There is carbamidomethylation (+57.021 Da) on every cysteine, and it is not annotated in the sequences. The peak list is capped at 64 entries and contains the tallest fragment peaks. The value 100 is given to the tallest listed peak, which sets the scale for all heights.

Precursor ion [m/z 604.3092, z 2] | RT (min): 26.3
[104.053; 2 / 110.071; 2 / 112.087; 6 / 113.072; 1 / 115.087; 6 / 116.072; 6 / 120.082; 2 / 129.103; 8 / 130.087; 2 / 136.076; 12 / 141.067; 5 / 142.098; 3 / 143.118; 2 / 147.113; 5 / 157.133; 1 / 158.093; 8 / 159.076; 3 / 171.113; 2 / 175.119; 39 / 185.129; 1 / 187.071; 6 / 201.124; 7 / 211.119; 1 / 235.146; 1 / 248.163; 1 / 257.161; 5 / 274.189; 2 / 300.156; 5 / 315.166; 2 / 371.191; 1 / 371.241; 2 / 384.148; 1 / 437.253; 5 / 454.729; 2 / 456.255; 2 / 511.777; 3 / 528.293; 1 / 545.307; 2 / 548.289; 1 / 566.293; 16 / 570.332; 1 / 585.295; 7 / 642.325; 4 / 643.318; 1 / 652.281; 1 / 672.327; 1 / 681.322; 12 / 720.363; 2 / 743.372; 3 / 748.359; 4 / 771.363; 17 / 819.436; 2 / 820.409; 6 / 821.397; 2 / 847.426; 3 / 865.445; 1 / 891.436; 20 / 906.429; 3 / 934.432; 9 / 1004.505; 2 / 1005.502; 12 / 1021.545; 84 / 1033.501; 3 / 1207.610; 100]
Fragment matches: 175.119 (y(1)) | 274.189 (y(2)) | 437.253 (y(3)) | 566.293 (y(4)) | 681.322 (y(5)) | 454.729 (y(7)^2+) | 1021.545 (y(8)) | 187.071 (b(2)) | 300.156 (b(3)) | 371.191 (b(4)) | 642.325 (b(6)) | 771.363 (b(7)) | 934.432 (b(8)) | 1033.501 (b(9)) | 158.093 (y(1)-NH3) | 257.161 (y(2)-NH3) | 548.289 (y(4)-H2O) | 820.409 (y(6)-NH3) | 891.436 (y(7)-NH3) | 1004.505 (y(8)-NH3) | 159.076 (a(2)) | 743.372 (a(7)) | 906.429 (a(8)) | 1005.502 (a(9)) | 1207.610 (precursor) | 157.133 (int IA-CO) | 185.129 (int IA) | 456.255 (int DIAR) | 112.087 (immonium R-NH3) | 136.076 (immonium Y)
Putative peptide: ADIARDEYVR
Probability correct: 99%
PTMs: none
Precursor mass error: +3.8 ppm
Intensity explained: 81%
Backbone bonds with an ion: 8 of 9

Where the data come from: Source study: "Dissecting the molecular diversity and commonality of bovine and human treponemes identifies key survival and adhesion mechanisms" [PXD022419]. Sample details: material: cell pellet. Protease used: trypsin. Instrument: Q Exactive.